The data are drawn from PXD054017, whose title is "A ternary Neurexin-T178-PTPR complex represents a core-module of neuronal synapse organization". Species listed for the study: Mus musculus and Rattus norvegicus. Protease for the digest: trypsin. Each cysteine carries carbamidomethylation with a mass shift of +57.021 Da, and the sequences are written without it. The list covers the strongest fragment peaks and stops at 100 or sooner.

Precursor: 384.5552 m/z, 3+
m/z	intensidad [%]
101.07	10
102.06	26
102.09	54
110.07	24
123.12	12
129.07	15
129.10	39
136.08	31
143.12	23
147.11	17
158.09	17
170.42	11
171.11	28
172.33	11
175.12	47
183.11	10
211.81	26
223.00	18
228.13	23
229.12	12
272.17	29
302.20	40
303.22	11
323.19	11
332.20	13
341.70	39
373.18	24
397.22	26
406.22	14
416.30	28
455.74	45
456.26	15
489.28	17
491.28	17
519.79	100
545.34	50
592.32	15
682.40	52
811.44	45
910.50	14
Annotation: {"y1": 147.11, "y2": 303.22, "y3": 416.30, "y4": 545.34, "y6": 811.44, "y6++": 406.22, "y7": 910.50, "y1-H2O": 129.10, "y6-H2O++": 397.22, "a1": 101.07, "imm. E": 102.06, "imm. H": 110.07}
Putative peptide: QLVHEELRK (60%); QLVEHELRK (40%)
The order of two neighbouring residues is in doubt.